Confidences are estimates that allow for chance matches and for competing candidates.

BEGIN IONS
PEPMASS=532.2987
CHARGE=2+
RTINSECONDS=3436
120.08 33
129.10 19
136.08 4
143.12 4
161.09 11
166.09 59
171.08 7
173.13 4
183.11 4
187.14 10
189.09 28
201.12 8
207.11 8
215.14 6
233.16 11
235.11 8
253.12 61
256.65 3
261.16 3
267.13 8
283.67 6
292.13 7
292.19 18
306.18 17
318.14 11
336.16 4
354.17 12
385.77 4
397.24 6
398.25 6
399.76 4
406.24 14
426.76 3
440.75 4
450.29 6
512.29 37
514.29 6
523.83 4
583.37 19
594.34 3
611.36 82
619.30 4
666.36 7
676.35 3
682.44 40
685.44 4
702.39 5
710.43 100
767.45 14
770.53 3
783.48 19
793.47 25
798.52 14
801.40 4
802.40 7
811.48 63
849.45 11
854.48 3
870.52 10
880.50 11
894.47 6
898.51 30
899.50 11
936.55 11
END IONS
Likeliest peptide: RIQNVVTSF
Probability: 99%
Matched intensity: 74%; Bonds covered: 6 of 8; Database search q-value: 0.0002
Ion assignments:
  166.09 y1
  253.12 y2
  354.17 y3
  398.25 b3
  512.29 b4
  256.65 b4(2+)
  611.36 b5
  306.18 b5(2+)
  710.43 b6
  811.48 b7
  406.24 b7(2+)
  898.51 b8
  235.11 y2-18
  336.16 y3-18
  594.34 b5-17
  793.47 b7-18
  397.24 b7-18(2+)
  880.50 b8-18
  440.75 b8-18(2+)
  583.37 a5
  682.44 a6
  783.48 a7
  870.52 a8
  161.09 internal TS-28
  171.08 internal TS-18
  173.13 internal VT-28
  183.11 internal VT-18
  189.09 internal TS
  201.12 internal VT
  120.08 imm F

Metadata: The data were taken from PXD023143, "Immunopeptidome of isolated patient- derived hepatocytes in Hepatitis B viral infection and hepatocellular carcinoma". The sample derives from Homo sapiens. Sample details: extract: HLA-I bound peptides (immunoprecipitation). Measurement was carried out with no protease digestion. Tandem mass spectra were obtained on Orbitrap Fusion Lumos by means of HCD fragmentation.